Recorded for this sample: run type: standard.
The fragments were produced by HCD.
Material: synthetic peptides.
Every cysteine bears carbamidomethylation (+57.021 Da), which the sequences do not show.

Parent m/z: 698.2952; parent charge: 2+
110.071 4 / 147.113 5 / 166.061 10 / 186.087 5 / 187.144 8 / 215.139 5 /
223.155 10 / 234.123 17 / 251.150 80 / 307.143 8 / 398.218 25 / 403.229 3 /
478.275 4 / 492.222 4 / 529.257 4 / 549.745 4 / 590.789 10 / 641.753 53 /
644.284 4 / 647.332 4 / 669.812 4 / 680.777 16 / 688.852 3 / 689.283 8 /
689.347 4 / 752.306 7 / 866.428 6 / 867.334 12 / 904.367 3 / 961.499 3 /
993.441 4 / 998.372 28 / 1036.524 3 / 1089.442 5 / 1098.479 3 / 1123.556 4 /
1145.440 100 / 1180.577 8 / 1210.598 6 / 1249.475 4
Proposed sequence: LHFMDMENACK [0.99]
PTMs: only the fixed ones
Theoretical neutral mass: 1394.5781 Da
Matched intensity: 74%
Bonds covered: 8 of 10
Observed mass: 1394.576 Da
Ions assigned: 147.113 [y1], 307.143 [y2], 492.222 [y4], 752.306 [y6], 867.334 [y7], 998.372 [y8], 1145.440 [y9], 641.753 [y10^2+], 251.150 [b2], 398.218 [b3], 529.257 [b4], 644.284 [b5], 904.367 [b7], 1089.442 [b9], 1249.475 [b10], 223.155 [a2], 689.283 [precursor-H2O^2+], 186.087 [internal-NA], 110.071 [imm H]